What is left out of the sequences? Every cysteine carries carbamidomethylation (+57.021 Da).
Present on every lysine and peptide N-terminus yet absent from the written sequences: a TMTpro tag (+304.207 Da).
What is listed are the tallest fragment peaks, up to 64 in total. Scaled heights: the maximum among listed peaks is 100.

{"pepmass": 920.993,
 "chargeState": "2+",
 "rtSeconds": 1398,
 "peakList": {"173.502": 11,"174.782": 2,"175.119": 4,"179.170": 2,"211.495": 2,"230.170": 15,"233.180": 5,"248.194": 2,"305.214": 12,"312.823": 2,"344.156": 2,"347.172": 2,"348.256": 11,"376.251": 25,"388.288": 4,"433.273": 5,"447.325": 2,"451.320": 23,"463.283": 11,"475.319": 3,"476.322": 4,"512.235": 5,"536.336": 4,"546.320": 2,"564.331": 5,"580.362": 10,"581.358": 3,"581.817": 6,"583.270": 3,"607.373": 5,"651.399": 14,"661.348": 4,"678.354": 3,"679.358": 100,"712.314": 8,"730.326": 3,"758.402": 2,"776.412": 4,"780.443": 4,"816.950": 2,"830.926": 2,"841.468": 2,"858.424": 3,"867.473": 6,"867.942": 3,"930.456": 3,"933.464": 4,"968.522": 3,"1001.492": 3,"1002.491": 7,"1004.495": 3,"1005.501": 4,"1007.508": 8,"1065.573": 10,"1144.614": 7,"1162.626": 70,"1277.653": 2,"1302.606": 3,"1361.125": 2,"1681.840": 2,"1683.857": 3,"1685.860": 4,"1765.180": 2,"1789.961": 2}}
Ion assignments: 679.358: b(4), 1162.626: y(8), 376.251: b(1), 451.320: y(1), 651.399: y(3), 305.214: whole tag, 463.283: b(2), 348.256: a(1), 1065.573: y(7), 580.362: y(2), 1144.614: y(8)-H2O, 867.473: y(5), 581.817: y(8)++, 512.235: PPTSE internal, 564.331: b(3), 776.412: b(5), 661.348: b(4)-H2O, 536.336: a(3), 780.443: y(4), 583.270: PPTSEA internal, 968.522: y(6), 1277.653: y(9), 546.320: b(3)-H2O, 758.402: b(5)-H2O
Top hit: ASTDPPTSEAEK (confidence 99%)
Matched intensity: 70% | Protein match: Storkhead box 2 (Stox2, A0A8I5ZTK2) | Location: 968-979 | Organism: Rattus norvegicus

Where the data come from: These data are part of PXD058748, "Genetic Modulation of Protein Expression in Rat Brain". The analysed material came from Rattus norvegicus. The sample: material: whole brain. Protease for the digest: trypsin. Mass spectrometer Orbitrap Fusion, fragmentation HCD.